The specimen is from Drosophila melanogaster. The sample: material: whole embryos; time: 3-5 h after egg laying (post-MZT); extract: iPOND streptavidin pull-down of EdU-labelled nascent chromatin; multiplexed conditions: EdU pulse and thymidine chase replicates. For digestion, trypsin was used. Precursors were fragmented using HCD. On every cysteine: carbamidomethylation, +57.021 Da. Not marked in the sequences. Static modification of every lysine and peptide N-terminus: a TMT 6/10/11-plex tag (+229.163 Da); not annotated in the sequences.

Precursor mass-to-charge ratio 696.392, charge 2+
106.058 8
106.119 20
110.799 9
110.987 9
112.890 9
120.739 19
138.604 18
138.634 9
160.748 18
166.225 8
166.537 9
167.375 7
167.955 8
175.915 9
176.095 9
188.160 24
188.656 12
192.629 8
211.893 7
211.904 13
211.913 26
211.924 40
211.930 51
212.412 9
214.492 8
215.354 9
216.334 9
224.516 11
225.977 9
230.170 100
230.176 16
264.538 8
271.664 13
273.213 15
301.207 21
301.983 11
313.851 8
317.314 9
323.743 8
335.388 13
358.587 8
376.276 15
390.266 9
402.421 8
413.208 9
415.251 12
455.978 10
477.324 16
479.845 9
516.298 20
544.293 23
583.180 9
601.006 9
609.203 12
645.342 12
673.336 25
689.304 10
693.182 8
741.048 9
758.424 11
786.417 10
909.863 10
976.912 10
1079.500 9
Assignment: ANEELETK
Match confidence: 0.99
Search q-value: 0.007; Source protein: Nucleoprotein TPR (Mgtor, A1Z8P9); Species: Drosophila melanogaster; Neutral mass: 1390.769 Da
Identified fragments:
m/z 230.170: whole tag
m/z 673.336: b4
m/z 544.293: b3
m/z 301.207: b1
m/z 516.298: a3
m/z 477.324: y2
m/z 376.276: y1
m/z 273.213: a1
m/z 415.251: b2
m/z 645.342: a4
m/z 758.424: a5
m/z 786.417: b5